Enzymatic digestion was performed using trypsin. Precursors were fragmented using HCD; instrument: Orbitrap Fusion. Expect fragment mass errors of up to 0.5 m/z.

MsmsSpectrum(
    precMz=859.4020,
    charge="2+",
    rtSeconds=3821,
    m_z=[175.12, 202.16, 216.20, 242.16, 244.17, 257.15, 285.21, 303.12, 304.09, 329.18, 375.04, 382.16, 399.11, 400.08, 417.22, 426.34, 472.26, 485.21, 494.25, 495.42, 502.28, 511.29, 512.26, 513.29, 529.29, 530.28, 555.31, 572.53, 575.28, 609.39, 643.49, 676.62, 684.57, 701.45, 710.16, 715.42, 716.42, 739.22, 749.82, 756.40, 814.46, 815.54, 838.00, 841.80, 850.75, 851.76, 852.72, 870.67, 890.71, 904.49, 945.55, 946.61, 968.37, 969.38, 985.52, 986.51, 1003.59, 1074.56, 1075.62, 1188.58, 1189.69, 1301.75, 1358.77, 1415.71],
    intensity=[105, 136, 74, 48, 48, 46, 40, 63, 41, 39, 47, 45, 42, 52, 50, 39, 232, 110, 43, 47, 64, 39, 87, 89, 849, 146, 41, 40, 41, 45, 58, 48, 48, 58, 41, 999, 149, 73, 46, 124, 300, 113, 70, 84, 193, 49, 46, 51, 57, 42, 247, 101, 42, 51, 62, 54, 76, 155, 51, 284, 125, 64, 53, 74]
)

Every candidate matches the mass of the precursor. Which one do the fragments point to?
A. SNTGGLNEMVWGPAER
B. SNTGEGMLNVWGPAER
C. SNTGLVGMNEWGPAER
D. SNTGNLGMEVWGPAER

A
Matched ions (b and y): 18 for A, 15 for B, 14 for C and 16 for D.

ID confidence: confident, 99%
Interpreted peaks: y1 175.12 | y4 472.26 | y5 529.29 | y6 715.42 | y7 814.46 | y8 945.55 | y9 1074.56 | y10 1188.58 | y11 1301.75 | y12 1358.77 | y13 1415.71 | b2 202.16 | b3 303.12 | b5 417.22 | b6 530.28 | b9 904.49 | b10 1003.59 | y5-H2O 511.29 | b3-H2O 285.21 | b5-H2O 399.11 | b5-NH3 400.08 | b6-NH3 513.29 | b8-NH3 756.40 | b10-H2O 985.52 | a6 502.28 | b6-H2O or y5-NH3 512.26 | prec-H2O++ 850.75 | y6 iso1 716.42 | y7 iso1 815.54 | y8 iso1 946.61 | y9 iso1 1075.62 | y10 iso1 1189.69